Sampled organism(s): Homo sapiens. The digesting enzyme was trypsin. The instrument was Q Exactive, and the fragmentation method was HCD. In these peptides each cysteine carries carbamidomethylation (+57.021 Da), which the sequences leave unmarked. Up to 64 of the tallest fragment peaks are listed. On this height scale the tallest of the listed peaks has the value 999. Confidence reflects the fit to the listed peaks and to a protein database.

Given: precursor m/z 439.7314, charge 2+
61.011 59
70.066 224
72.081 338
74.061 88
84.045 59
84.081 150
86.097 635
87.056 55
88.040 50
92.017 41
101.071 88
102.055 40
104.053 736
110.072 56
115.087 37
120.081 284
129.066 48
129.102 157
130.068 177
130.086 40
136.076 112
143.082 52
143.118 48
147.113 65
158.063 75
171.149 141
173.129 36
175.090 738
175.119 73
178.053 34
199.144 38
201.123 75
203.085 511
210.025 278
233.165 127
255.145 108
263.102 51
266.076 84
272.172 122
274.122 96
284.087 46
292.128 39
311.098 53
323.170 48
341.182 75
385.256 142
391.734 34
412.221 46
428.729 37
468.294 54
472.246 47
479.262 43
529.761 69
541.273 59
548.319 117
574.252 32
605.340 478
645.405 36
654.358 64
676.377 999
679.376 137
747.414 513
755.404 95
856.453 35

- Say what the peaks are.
  175.119 y(1) +R | 272.172 y(2) +P | 385.256 y(3) +L | 548.319 y(4) +Y | 605.340 y(5) +G | 676.377 y(6) +A | 747.414 y(7) +A | 203.085 b(2) +MA | 274.122 b(3) +A | 255.145 y(2)-NH3 | 175.090 a(2) | 101.071 AG-CO internal | 115.087 AA-CO internal | 129.066 AG internal | 143.082 AA internal | 292.128 AGY internal | 70.066 imm P | 86.097 imm L/I | 104.053 imm M | 136.076 imm Y

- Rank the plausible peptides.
  MAAGYLPR
Match confidence: 0.99
Lower-ranked matches: none in contention

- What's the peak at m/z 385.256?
  The signal at m/z 385.256 is annotated y(3): the last 3 residues (LPR), charge 1+.

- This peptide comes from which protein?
  Zinc finger protein 554 (ZNF554, Q86TJ5), residues 32 to 39.

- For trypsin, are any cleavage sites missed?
  Count: 0.

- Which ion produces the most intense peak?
  The peak at m/z 676.377 comes from y(6), that is, the last 6 residues (AGYLPR), charge 1+.